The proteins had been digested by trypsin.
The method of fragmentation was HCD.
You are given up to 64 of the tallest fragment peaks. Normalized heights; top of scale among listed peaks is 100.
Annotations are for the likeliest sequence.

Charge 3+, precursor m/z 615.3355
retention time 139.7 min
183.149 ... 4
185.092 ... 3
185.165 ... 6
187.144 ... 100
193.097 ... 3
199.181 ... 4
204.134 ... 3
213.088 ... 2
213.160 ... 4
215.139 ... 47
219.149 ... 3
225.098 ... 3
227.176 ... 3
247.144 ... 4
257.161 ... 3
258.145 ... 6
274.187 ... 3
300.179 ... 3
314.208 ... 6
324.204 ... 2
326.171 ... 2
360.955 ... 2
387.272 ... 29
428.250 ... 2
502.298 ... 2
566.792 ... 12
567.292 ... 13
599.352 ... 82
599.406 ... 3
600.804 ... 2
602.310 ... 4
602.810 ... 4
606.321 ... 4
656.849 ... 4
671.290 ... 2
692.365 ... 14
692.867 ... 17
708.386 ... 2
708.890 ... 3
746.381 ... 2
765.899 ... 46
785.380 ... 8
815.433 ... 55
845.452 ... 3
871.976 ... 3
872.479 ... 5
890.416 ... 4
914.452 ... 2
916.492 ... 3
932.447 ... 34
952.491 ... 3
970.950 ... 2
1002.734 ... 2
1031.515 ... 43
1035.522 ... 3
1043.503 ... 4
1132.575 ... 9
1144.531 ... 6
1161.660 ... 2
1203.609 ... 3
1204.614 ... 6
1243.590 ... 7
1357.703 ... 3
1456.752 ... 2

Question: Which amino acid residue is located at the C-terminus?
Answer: It is arginine (R).

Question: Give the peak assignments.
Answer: 274.187 (y2), 387.272 (y3), 502.298 (y4), 599.352 (y5), 300.179 (y5++), 914.452 (y8), 1043.503 (y9), 656.849 (y11++), 692.365 (y12++), 765.899 (y13++), 815.433 (y14++), 871.976 (y15++), 215.139 (b2), 314.208 (b3), 257.161 (y2-NH3), 187.144 (a2), 185.092 (int. DP-CO), 185.165 (int. LV-CO), 213.088 (int. DP), 213.160 (int. LV), 219.149 (int. VF-CO), 247.144 (int. VF), 326.171 (int. PDL), 692.867 (y12++ isotope), 872.479 (y15++ isotope)

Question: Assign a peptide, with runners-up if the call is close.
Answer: TLVFALREEADPDLVR (prob. 0.99)

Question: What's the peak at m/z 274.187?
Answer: The peak at m/z 274.187 is assigned to y2, which represents the last 2 residues (VR), charge 1+.

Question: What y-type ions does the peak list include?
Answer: y2, y3, y4, y5, y8, y9, y11, y12, y13, y14 and y15.

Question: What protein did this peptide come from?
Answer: Riboflavin biosynthesis protein RibD (ribD, Q8KEE2), residues 250 to 265.

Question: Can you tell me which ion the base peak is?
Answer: The m/z 187.144 peak is a2, meaning the first 2 residues (TL), charge 1+, minus CO.